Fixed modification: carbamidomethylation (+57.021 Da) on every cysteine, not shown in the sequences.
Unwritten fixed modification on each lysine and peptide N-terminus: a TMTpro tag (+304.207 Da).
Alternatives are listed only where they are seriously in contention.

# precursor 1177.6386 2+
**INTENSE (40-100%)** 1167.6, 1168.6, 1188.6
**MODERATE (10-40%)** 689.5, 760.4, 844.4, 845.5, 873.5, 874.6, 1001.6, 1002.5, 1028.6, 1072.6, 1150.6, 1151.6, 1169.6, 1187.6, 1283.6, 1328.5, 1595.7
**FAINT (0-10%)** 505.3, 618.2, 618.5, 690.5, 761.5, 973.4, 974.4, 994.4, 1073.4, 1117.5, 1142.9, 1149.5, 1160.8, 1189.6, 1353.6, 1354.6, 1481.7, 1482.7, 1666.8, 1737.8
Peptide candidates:
1. AELAALQADPPEWLQELR, 0.99
PTMs: only the fixed ones | Chemical formula: C100[13C]7H169N25[15N]2O32 | Calculated monoisotopic mass: 2353.2603 Da | Precursor mass error: +1.0 ppm | Intensity explained: 74% | Bond coverage: 10 of 17 | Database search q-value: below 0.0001 | Source protein: Uncharacterized protein (KY5_1369c, A0A291Q4F8) | Residues: 38-55 | Protein's organism: Streptomyces formicae | Precursor neutral mass: 2353.263 Da
Fragment matches: [(844.4, "y6"), (973.4, "y7"), (1167.6, "y9"), (1353.6, "y11"), (1481.7, "y12"), (505.3, "b2"), (618.2, "b3"), (689.5, "b4"), (760.4, "b5"), (873.5, "b6"), (1001.6, "b7"), (1072.6, "b8"), (1187.6, "b9"), (1149.5, "y9-H2O"), (1150.6, "y9-NH3"), (845.5, "a6"), (1482.7, "a12"), (1168.6, "p-H2O++"), (690.5, "b4 M+1"), (761.5, "b5 M+1"), (874.6, "b6 M+1"), (1002.5, "b7 M+1"), (1073.4, "b8 M+1"), (1151.6, "y9-NH3 M+1")]

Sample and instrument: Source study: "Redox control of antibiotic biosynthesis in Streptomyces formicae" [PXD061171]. Organism(s): Streptomyces formicae. Sample conditions: material: whole-cell biomass; medium: SFM agar; time: 5 days growth. Proteins were cut into peptides with trypsin. The instrument in this experiment was Orbitrap Eclipse; ions were fragmented by CID. Fragment m/z values are accurate only to about 0.5.